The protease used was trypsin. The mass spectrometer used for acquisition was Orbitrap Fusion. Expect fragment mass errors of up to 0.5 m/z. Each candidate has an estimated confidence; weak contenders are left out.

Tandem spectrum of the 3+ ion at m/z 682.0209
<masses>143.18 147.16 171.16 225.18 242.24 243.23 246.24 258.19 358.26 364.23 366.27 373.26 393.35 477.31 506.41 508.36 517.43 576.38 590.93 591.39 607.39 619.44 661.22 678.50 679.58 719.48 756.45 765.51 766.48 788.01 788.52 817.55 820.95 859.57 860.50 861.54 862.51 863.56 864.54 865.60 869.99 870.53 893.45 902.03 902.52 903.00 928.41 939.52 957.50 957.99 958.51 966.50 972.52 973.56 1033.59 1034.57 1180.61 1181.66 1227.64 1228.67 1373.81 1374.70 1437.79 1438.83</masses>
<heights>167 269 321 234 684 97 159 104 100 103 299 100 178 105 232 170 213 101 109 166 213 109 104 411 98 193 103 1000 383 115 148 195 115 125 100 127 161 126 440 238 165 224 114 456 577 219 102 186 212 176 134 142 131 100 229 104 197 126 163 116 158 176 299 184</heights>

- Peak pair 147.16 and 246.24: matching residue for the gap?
  The difference is 99.08, which corresponds to valine (V), residue mass 99.07.

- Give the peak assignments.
  147.16 y1; 246.24 y2; 393.35 y3; 508.36 y4; 678.50 y6; 765.51 y7; 864.54 y8; 506.41 y9^2+; 1227.64 y11; 1437.79 y13; 719.48 y13^2+; 788.01 y14^2+; 902.03 y16^2+; 242.24 b2; 171.16 b3^2+; 607.39 b5; 817.55 b7; 1033.59 b9; 517.43 b9^2+; 1180.61 b10; 590.93 b10^2+; 225.18 b2-17; 679.58 y6 13C; 766.48 y7 13C; 865.60 y8 13C; 1034.57 b9 13C; 1181.66 b10 13C; 1228.67 y11 13C; 1438.83 y13 13C

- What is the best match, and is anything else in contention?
  LQVEHPISEM[Oxidation]VSGLDFVK
Reliability: confident, 99%
Not ruled out: none in contention

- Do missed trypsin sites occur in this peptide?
  It has none.

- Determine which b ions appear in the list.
  b2, b3, b5, b7, b9 and b10.

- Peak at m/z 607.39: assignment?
  What appears at m/z 607.39 is b5, namely the first 5 residues (LQVEH), charge 1+.

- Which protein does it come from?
  Carbamoyl-phosphate synthase L chain ATP-binding (Nmar_0273, A9A341), residues 293 to 310.